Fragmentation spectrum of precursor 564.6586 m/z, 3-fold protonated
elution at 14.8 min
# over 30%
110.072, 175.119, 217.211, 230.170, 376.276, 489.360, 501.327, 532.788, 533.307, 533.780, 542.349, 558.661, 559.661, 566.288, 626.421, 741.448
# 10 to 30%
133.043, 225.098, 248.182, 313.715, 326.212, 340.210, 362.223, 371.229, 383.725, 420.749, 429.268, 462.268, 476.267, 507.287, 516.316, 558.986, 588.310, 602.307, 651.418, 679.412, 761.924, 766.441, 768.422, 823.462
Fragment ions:
376.276	y1
489.360	y2
626.421	y3
313.715	y3^2+
741.448	y4
371.229	y4^2+
507.287	y7^2+
429.268	b2
542.349	b3
679.412	b4
340.210	b4^2+
766.441	b5
383.725	b5^2+
823.462	b6
476.267	b7^2+
533.780	b8^2+
602.307	b9^2+
651.418	a4
558.661	precursor-H2O^3+
558.986	precursor-NH3^3+
225.098	internal HS
110.072	imm H
230.170	tag ion
Peptide: [TMT6plex]-QALHSGQN[Deamidated]HLK[TMT6plex]
Posterior probability: 99%
Could also be: none in contention
Modifications: a TMT 6/10/11-plex tag on the N-terminus, deamidation on N8 and a TMT 6/10/11-plex tag on K11 | Monoisotopic mass: 1690.9520 Da | Bonds covered: 9 of 10 | Organism: Rattus norvegicus | Observed mass: 1690.954 Da

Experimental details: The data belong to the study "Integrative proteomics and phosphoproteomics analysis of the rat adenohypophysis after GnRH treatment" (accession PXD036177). Species: Rattus norvegicus. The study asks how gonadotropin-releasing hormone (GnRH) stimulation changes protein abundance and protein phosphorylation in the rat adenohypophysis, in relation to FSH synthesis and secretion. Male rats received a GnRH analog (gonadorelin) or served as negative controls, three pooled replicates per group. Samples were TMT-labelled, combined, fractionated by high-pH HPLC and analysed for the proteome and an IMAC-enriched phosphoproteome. Conditions of this sample: material: adenohypophysis; multiplexed conditions: negative control and GnRH (gonadorelin) treated. The peptides come from proteins digested with trypsin. Precursors were fragmented using HCD; instrument: Q Exactive HF.